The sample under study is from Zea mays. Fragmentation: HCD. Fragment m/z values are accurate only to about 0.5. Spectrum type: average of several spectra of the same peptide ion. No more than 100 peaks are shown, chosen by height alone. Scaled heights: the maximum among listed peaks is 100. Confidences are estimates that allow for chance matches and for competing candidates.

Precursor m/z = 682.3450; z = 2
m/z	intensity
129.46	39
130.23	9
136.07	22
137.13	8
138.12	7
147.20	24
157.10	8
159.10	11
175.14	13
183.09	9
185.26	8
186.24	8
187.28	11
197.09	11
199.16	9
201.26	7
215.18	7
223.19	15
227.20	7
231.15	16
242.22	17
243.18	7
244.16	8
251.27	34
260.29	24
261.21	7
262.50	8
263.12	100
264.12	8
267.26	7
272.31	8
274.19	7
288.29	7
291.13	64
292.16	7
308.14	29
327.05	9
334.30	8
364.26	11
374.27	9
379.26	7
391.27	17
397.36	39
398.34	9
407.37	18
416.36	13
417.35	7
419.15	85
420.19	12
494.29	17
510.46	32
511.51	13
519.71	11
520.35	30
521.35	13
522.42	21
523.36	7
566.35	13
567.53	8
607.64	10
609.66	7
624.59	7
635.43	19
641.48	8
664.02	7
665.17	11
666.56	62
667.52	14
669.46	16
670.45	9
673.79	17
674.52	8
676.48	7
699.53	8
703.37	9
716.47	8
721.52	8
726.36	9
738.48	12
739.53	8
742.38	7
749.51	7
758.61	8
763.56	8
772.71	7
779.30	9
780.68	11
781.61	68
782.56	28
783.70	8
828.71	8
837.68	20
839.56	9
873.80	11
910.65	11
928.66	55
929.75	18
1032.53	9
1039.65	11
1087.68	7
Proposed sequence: C(cam)FQFDGVLHIK
P(correct): 99%
Intensity explained: 36%
Fragment matches: y1 (147.20); y2 (260.29); y3 (397.36); y4 (510.46); y6 (666.56); y7 (781.61); y8 (928.66); b2 (308.14); y3-H2O (379.26); y7-H2O (763.56); y8-H2O (910.65); y9-NH3 (1039.65); b3-NH3 (419.15); b4-NH3 (566.35); b9-NH3 (1087.68); y3 isotope (398.34); b3-NH3 isotope (420.19); y4 isotope (511.51); y6 isotope (667.52); y7 isotope (782.56); y8 isotope (929.75)